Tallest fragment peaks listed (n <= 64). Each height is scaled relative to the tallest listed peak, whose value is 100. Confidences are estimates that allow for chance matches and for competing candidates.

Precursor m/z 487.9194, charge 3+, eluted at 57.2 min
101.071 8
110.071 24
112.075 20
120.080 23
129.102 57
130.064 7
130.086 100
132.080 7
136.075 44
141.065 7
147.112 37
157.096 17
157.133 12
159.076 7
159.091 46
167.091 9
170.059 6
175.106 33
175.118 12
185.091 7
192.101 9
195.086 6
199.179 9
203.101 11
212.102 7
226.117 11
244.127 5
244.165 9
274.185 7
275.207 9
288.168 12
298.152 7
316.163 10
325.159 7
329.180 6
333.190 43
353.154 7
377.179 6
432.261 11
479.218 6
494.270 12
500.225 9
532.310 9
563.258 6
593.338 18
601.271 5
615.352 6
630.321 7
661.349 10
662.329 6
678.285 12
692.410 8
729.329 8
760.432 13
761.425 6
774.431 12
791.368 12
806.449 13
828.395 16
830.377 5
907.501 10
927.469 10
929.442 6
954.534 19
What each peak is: Q immonium (101.071), H immonium (110.071), F immonium (120.080), y_1-H2O (129.102), y_1-NH3 (130.086), internal-TG-H2O (141.065), y_1 (147.112), internal-TG (159.076), W immonium (159.091), internal-GH-CO (167.091), a_2 (175.106), b_2-H2O (185.091), internal-GH (195.086), b_2 (203.101), y_2-NH3 (316.163), internal-TQV (329.180), y_2 (333.190), internal-GTGH (353.154), internal-FTQ (377.179), y_3 (432.261), y_11++ (630.321), y_6 (760.432), y_7 (907.501)
First choice: TTGTGHFTQVVWK [high, 99%]
Elemental formula: C67H100N18O19
Theoretical neutral mass: 1460.7412 Da
Mass error: -3.3 ppm
Explained intensity: 53%
Bonds covered: 6 of 12
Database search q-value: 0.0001
Protein match: Golgi-associated plant pathogenesis-related protein 1 (MEDL_50314, A0A8S3U2W1)
Organism: Mytilus edulis
Order taken from the database: G3-H6, T8-V10

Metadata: The analysed material came from Mytilus edulis. Sample details: material: digestive gland mitochondria; extract: phosphoprotein enrichment; treatment: normoxic control. Protein cleavage by trypsin. Note that the instrument was Q Exactive.